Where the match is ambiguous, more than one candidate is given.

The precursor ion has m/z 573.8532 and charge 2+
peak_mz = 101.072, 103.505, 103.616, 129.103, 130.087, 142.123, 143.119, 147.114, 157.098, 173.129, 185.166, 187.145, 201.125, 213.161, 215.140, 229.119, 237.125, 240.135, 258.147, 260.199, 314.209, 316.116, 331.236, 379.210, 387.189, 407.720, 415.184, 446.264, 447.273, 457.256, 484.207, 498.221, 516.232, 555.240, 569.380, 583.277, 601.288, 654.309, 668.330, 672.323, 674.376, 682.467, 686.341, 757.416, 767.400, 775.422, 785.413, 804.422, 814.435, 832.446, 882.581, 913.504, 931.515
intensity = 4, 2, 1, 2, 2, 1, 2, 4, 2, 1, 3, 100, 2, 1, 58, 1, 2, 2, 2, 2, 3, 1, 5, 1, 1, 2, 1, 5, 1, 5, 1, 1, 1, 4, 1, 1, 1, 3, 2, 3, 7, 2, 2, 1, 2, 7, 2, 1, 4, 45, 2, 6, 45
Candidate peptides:
1. TYTVILPIAR (0.65)
Neutral mass: 1145.692 Da
What each peak is:
mz,ion
237.125,a2
569.380,y5
682.467,y6
882.581,y8
Likely also present: TLVGTVEDAIK (2+, m/z 573.33): y1 147.114, b2 215.140, y2 260.199, b3 314.209, y3 331.236, y4 446.264, y6 674.376, y7 775.422, y8 832.446, y9 931.515

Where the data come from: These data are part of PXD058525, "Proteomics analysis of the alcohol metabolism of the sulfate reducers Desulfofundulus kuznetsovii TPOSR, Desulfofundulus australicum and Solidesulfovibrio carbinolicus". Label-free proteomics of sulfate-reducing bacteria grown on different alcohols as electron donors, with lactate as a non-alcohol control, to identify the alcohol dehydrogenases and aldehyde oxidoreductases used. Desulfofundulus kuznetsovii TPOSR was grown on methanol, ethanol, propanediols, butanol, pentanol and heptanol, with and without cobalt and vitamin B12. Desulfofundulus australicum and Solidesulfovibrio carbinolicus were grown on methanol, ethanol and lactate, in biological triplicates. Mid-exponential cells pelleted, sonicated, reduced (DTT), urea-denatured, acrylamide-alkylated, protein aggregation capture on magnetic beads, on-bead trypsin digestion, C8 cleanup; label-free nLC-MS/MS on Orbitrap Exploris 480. The sample: material: cells; genotype: wild type; treatment: electron donor: methanol; dose: 20 mM; medium: sulfate basal medium with cobalt and vitamin B12; time: mid-exponential phase. Proteolytic enzyme: trypsin. Fragmentation was carried out by HCD, with Orbitrap Exploris 480 as the instrument.